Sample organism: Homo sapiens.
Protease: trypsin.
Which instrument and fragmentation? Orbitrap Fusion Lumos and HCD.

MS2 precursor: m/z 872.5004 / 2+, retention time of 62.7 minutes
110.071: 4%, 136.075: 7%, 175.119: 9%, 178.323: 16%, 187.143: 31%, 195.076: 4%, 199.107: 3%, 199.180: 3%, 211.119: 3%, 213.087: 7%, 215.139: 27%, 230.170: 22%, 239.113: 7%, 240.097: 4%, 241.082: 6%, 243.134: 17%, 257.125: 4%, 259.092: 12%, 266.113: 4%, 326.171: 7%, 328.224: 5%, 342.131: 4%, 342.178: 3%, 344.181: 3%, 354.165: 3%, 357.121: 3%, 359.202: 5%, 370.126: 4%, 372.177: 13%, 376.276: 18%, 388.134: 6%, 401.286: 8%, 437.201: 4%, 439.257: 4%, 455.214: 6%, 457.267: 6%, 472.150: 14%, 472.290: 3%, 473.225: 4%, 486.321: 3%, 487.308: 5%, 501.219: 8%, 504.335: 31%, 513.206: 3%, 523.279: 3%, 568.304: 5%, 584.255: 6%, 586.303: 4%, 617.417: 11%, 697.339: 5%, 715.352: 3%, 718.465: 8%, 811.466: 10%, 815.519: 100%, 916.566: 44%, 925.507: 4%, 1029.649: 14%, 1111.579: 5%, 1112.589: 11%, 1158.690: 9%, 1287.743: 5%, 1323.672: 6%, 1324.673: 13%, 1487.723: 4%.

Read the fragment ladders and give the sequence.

The precursor sits at m/z 872.5004 with charge 2+, so the neutral mass is 1742.986 Da.

Beginning at water plus a proton (19.018), read the y ions from the C-terminus:
y1 376.276: +357.258 = K(+229.16)
y2 504.335: +128.059 = Q
y3 617.417: +113.082 = L/I
y4 718.465: +101.048 = T
y5 815.519: +97.054 = P
y6 916.566: +101.047 = T
y7 1029.649: +113.083 = L/I
y8 1158.690: +129.041 = E
y9 1287.743: +129.053 = E
Whole peptide (MH+) minus the last y ion: 456.25 = a gap that this step does not resolve

b ladder (N-terminus first), start = proton (1.007):
b2 215.139: +214.132 = a gap consistent with L/I + T
b3 328.224: +113.085 = L/I
b4 457.267: +129.043 = E
b5 586.303: +129.036 = E
b6 715.352: +129.049 = E

What the steps support is (214.132 Da)LEEELTPTLQK[TMT6plex]; they leave the rest open. Each L may be isoleucine.

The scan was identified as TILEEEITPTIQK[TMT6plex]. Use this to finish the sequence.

214.132 = TI (calculated 214.132)
Total: 1742.987 Da calculated, 1742.986 Da from the precursor.

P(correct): 99%
Peak assignments: y5 at 815.519, y6 at 916.566, a2 at 187.143, y2 at 504.335, b2 at 215.139, tag ion at 230.170, y1 at 376.276, int(LE) at 243.134, y7 at 1029.649, int(LEE) at 372.177, int(EE) at 259.092, y3 at 617.417, y8 at 1158.690, y4 at 718.465, int(LEEE) at 501.219, int(EIT-H2O) at 326.171, int(EE-H2O) at 241.082, int(EEE) at 388.134, b4 at 457.267, b3 at 328.224, b6-H2O at 697.339, y9 at 1287.743, b5-H2O at 568.304, y2-NH3 at 487.308, int(EEE-H2O) at 370.126, int(EEIT) at 473.225, b5 at 586.303, b4-H2O at 439.257, b6 at 715.352, int(TP) at 199.107, int(EIT) at 344.181, int(LEE-H2O) at 354.165, y2-H2O at 486.321